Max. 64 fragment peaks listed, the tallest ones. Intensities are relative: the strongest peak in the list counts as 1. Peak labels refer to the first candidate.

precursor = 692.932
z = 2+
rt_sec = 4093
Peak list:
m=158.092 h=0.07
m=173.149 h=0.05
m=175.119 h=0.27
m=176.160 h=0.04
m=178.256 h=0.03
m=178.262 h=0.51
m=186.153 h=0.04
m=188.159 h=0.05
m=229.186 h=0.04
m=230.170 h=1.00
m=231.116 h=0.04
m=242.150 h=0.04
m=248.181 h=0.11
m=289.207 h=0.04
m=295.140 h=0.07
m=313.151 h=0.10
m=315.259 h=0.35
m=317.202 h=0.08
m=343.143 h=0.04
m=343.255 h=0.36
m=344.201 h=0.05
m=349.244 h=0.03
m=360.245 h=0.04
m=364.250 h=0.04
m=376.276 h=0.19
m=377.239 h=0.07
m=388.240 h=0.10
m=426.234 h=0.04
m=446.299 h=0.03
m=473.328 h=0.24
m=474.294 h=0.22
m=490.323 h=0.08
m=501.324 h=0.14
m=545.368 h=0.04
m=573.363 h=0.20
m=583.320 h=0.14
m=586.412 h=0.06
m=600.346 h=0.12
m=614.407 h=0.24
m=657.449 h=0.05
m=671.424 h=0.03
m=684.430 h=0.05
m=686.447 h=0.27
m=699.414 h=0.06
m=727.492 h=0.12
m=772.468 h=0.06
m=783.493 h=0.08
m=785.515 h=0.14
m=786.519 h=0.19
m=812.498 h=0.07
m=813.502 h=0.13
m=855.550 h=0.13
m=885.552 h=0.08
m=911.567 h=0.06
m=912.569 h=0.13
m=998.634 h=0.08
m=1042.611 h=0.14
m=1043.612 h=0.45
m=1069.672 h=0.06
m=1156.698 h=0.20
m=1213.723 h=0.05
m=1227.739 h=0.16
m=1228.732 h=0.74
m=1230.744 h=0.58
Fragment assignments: y(1) 175.119, y(5) 600.346, y(6) 699.414, y(7) 812.498, y(8) 911.567, y(9) 1042.611, b(1) 343.255, b(2) 474.294, b(3) 573.363, b(4) 686.447, b(5) 785.515, y(1)-NH3 158.092, y(5)-NH3 583.320, a(1) 315.259, a(2) 446.299, a(3) 545.368, internal-PSQ-H2O 295.140, internal-PSQ 313.151, internal-MVL 344.201, internal-PSQL 426.234, tag ion 230.170
Proposed peptide: (+229.16)-IMVLVPSQLR [99%]
Chemical formula: C60[13C]4H114N15[15N]O15S
Calculated mass: 1383.8475 Da
Intensity explained: 40%
Backbone bonds with an ion: 6 of 9
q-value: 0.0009
Source protein: Murinoglobulin-1-like isoform X2 (LOC100772039, A0A9J7H742)
Taxon: Cricetulus griseus
Order not shown by the fragments: P6-L9

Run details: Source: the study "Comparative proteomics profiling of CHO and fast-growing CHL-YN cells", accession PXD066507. Organism of origin: Cricetulus griseus. Sample details: tmt channels: CHO-K1-IgG cells, CHL-YN-IgG cells, lung tissue (triplicates); fraction: 23. Peptides were produced with trypsin as the protease. Instrument used: Orbitrap Fusion Lumos. Fragmentation used: HCD.